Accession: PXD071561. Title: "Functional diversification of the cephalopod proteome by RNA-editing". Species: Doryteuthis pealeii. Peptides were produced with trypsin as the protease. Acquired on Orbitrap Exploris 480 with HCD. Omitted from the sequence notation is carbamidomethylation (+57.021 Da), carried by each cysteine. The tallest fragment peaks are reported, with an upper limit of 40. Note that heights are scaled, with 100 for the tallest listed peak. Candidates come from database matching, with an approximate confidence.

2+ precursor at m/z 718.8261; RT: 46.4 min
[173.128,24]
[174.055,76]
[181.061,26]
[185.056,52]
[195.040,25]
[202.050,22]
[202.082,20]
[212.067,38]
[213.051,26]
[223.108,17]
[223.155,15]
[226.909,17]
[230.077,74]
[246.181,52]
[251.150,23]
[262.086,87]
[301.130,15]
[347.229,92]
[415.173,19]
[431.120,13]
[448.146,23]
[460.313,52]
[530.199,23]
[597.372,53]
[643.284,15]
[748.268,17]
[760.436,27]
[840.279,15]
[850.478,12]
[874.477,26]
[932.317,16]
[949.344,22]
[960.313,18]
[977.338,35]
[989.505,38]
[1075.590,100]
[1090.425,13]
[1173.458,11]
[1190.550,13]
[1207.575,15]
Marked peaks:
- 246.181: y(2)
- 347.229: y(3)
- 460.313: y(4)
- 597.372: y(5)
- 760.436: y(6)
- 874.477: y(7)
- 989.505: y(8)
- 1207.575: y(9)
- 230.077: b(2)
- 448.146: b(3)
- 840.279: b(6)
- 977.338: b(7)
- 1090.425: b(8)
- 1190.550: y(9)-17
- 212.067: b(2)-18
- 213.051: b(2)-17
- 431.120: b(3)-17
- 960.313: b(7)-17
- 1173.458: b(9)-18
- 202.082: a(2)
- 949.344: a(7)
- 223.155: internal HI-28
- 251.150: internal HI
- 301.130: internal YH
- 415.173: internal NYH
- 530.199: internal DNYH
Candidate peptides: {"DNW(+31.99)DNYHITVK": 0.90}
Theoretical neutral mass: 1435.6368 Da
Mass error: +0.6 ppm
Share of listed intensity explained: 60%
Backbone bonds with an ion: 8 of 10
Protein match: Na+/K+ ATPase beta subunit (A4LAB0)
Residues: 208-218
Neutral mass: 1435.638 Da
Stretches of unproven order: D1-N2, V10-K11